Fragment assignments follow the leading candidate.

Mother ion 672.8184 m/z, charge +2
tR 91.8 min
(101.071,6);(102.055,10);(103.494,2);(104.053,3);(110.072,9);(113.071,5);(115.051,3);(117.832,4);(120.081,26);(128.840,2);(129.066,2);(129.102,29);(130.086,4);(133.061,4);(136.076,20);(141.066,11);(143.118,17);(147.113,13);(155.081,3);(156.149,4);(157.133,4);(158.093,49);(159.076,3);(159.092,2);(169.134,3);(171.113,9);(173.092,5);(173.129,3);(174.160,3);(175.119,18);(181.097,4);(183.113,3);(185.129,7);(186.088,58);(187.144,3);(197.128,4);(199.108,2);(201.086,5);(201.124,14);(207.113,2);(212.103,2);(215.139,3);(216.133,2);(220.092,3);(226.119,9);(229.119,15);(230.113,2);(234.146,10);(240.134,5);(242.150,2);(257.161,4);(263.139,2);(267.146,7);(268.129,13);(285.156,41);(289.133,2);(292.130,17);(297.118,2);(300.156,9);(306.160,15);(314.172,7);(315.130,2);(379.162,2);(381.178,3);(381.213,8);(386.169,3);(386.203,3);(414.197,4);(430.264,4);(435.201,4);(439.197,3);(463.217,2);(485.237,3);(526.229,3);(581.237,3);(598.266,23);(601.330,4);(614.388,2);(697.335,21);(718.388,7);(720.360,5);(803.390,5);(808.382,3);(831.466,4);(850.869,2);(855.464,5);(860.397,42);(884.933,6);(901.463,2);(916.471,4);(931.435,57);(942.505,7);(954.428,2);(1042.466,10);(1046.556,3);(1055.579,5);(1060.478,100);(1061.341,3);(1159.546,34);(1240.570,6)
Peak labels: nothing assigned
Candidates: no peptide assigned

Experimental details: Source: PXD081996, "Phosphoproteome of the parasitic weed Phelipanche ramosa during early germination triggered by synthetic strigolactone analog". The study examines protein phosphorylation changes in conditioned seeds of the root parasitic weed branched broomrape during early germination induced by the synthetic strigolactone analog rac-GR24. Conditioned seeds were treated with GR24 or water for 30 min and 6 h, and peptides before and after phosphopeptide enrichment were profiled. Only one run is deposited here. Digestion was done with trypsin. Precursors were fragmented using HCD; instrument: Orbitrap Exploris 240.